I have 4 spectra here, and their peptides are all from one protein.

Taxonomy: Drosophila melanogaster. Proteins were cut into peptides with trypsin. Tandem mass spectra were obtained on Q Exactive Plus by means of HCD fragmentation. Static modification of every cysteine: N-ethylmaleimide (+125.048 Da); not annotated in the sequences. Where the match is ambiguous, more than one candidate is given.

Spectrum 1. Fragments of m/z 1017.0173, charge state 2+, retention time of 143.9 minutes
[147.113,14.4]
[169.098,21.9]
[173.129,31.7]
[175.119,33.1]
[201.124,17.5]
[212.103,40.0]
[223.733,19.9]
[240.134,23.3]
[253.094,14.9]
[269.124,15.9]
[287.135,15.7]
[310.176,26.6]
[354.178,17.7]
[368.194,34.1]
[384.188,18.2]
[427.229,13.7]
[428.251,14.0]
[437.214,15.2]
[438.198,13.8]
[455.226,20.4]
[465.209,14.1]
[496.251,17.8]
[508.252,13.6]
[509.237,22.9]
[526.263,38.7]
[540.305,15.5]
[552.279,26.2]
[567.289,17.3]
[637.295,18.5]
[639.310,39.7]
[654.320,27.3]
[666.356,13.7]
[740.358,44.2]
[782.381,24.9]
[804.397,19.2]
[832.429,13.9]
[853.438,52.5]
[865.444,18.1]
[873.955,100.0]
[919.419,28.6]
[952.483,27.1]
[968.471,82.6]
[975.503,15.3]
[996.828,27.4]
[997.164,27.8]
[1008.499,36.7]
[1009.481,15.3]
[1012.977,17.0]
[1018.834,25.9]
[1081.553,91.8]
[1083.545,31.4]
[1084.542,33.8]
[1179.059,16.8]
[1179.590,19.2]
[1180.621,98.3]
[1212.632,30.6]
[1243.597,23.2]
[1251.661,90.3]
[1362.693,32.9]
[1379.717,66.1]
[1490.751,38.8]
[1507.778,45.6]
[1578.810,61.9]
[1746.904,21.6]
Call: ATNPAAQQAVLDLTSNQYK (confidence 99%)
Fragment assignments:
ion	m/z
y1	147.113
internal PA	169.098
internal NP	212.103
internal PAA	240.134
b3-H2O	269.124
b3	287.135
y2	310.176
internal NPAA	354.178
internal PAAQ	368.194
b4	384.188
a5	427.229
b5-H2O	437.214
b5-NH3	438.198
b5	455.226
internal PAAQQ	496.251
b6-H2O	508.252
b6-NH3	509.237
b6	526.263
y4	552.279
internal PAAQQA	567.289
b7-NH3	637.295
y5	639.310
b7	654.320
y6	740.358
b8	782.381
y7	853.438
y16-NH3++	865.444
y16++	873.955
b10	952.483
y8	968.471
precursor-NH3++	1008.499
y9	1081.553
y10	1180.621
y11	1251.661
y12-NH3	1362.693
y12	1379.717
y13-NH3	1490.751
y13	1507.778
y14	1578.810
y16	1746.904

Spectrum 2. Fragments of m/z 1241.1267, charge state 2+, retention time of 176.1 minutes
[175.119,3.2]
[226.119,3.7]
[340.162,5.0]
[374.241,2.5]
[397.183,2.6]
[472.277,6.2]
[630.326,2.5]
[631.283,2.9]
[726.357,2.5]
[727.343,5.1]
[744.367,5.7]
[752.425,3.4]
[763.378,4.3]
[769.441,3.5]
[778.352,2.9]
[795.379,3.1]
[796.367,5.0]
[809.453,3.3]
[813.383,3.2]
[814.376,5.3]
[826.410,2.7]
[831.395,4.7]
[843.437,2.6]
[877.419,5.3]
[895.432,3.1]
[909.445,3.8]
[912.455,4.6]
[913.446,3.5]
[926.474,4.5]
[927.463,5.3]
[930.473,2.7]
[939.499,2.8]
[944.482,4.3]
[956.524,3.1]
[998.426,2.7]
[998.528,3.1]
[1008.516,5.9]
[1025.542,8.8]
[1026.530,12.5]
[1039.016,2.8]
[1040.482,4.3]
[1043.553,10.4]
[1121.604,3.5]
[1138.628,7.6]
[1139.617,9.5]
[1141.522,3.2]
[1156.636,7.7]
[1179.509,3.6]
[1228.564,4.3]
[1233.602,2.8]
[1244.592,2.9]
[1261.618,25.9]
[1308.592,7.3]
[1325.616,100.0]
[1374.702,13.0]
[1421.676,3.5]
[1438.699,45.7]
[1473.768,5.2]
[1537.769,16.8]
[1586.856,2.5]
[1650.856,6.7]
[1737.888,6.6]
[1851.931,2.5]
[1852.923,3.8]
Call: LSFGPQNSLVLPSTYNNM[Oxidation]QNLK (confidence 99%)
Fragment assignments:
ion	m/z
internal PQ	226.119
internal PQN	340.162
y3	374.241
internal GPQN	397.183
b6	630.326
b7-H2O	726.357
b7-NH3	727.343
b7	744.367
y6	763.378
b8-H2O	813.383
b8-NH3	814.376
b8	831.395
y7	877.419
y16++	926.474
b9-NH3	927.463
b9	944.482
b10-H2O	1025.542
b10-NH3	1026.530
y18++	1039.016
y8	1040.482
b10	1043.553
b11-H2O	1138.628
b11-NH3	1139.617
y9	1141.522
b11	1156.636
y10	1228.564
y11-CH4SO	1261.618
y11-NH3	1308.592
y11	1325.616
y12-CH4SO	1374.702
y12-NH3	1421.676
y12	1438.699
y13-CH4SO	1473.768
y13	1537.769
y14-CH4SO	1586.856
y14	1650.856
y15	1737.888
y16	1851.931
y16 isotope	1852.923

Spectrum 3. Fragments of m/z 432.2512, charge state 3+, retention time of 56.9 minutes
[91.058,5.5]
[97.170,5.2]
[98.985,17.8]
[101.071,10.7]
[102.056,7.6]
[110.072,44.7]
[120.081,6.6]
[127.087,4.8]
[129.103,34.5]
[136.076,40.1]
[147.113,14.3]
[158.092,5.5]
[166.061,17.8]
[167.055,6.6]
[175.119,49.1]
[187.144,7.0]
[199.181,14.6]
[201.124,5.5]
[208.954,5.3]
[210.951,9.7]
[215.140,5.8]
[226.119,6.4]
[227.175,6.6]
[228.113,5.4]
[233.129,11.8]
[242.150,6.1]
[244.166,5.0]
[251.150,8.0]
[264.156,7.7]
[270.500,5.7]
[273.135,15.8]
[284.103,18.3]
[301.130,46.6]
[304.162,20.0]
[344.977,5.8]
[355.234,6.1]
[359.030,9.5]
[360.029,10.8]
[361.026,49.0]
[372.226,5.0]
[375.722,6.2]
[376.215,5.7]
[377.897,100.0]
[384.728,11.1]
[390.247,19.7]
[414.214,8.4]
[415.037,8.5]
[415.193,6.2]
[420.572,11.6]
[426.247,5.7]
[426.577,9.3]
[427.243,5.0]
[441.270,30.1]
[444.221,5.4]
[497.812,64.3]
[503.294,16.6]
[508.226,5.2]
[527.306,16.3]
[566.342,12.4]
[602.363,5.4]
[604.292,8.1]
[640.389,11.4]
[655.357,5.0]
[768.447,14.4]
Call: YHLLQLHSKR (confidence 99%)
Fragment assignments:
ion	m/z
Q immonium	101.071
H immonium	110.072
Y immonium	136.076
y1-NH3	158.092
y1	175.119
internal LL-CO	199.181
internal LL	227.175
internal LQ	242.150
internal HL	251.150
b4++	264.156
a2	273.135
b2	301.130
internal LLQ	355.234
b6-H2O++	375.722
b6-NH3++	376.215
y9+++	377.897
b6++	384.728
y3	390.247
b3	414.214
precursor-H2O+++	426.247
precursor-NH3+++	426.577
y7++	441.270
y8++	497.812
y9++	566.342
y5	640.389
b5	655.357
b6	768.447

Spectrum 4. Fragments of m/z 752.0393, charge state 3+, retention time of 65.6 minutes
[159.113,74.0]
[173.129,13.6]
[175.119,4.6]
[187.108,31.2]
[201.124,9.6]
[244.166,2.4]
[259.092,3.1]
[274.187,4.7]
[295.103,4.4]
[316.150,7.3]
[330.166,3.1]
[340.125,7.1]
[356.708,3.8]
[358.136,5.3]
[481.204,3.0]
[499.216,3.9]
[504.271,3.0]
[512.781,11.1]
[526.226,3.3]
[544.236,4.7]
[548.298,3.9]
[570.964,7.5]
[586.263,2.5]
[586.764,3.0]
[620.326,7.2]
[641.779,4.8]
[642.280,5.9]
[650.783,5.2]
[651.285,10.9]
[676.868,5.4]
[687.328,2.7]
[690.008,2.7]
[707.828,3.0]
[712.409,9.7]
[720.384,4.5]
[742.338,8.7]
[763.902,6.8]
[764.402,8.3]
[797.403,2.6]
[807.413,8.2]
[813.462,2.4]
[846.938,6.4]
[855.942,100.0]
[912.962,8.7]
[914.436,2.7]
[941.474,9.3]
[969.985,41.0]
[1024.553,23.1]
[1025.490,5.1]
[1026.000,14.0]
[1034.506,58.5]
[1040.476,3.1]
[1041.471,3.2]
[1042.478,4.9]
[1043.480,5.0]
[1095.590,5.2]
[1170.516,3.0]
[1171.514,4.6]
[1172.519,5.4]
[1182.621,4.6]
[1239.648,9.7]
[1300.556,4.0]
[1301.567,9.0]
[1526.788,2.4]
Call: SVEGGNPSSSIGSAPNTPQSRPK (confidence 99%)
Fragment assignments:
ion	m/z
a2	159.113
internal SI-CO	173.129
b2	187.108
internal SI	201.124
y2	244.166
b3	316.150
y6++	356.708
internal EGGN	358.136
y9-NH3++	504.271
y9++	512.781
b6-H2O	526.226
b6	544.236
y10++	548.298
y12++	620.326
y13++	676.868
y21+++	690.008
y6	712.409
y14++	720.384
y15++	763.902
y15++ isotope	764.402
y16++	807.413
y7	813.462
y17-H2O++	846.938
y17++	855.942
y18++	912.962
y19++	941.474
y20++	969.985
y9	1024.553
y21-NH3++	1026.000
y21++	1034.506
y10	1095.590
y11	1182.621
y12	1239.648
y15	1526.788

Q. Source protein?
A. Nuclear pore complex protein Nup98-Nup96 (Nup98-96, Q9VCH5).